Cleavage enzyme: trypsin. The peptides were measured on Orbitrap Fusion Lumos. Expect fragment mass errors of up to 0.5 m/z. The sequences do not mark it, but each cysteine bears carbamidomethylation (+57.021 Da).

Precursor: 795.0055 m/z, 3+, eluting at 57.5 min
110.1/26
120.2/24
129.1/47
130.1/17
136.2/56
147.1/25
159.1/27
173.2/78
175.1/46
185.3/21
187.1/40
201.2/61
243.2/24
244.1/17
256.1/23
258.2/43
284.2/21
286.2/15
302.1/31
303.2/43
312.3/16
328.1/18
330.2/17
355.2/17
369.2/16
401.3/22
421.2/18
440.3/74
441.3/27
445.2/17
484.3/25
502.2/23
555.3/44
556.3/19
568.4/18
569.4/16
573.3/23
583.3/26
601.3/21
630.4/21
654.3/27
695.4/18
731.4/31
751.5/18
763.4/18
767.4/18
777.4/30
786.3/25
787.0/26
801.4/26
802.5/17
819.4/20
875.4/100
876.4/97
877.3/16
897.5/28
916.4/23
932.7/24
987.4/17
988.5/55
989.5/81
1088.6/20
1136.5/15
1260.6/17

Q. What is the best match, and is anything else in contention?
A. DAAYVHGESGMEGYDFVDHQR, 0.99

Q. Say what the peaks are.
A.
ion	m/z
y1	175.1
y2	303.2
y3	440.3
y4	555.3
y5	654.3
y6	801.4
y6^2	401.3
y7	916.4
y9	1136.5
y16^2	932.7
b2	187.1
b3	258.2
b4	421.2
b10	987.4
b5-H2O	502.2
a2	159.1
immonium H	110.1
immonium F	120.2
immonium Y	136.2
y3 iso1	441.3
y4 iso1	556.3
y6 iso1	802.5

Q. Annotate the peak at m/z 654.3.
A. The peak at m/z 654.3 is the ion y5, which here means the last 5 residues (VDHQR), charge 1+.

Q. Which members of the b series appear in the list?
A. b2, b3, b4 and b10.

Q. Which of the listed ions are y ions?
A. y1, y2, y3, y4, y5, y6, y7, y9 and y16.

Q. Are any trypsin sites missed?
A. The peptide contains none.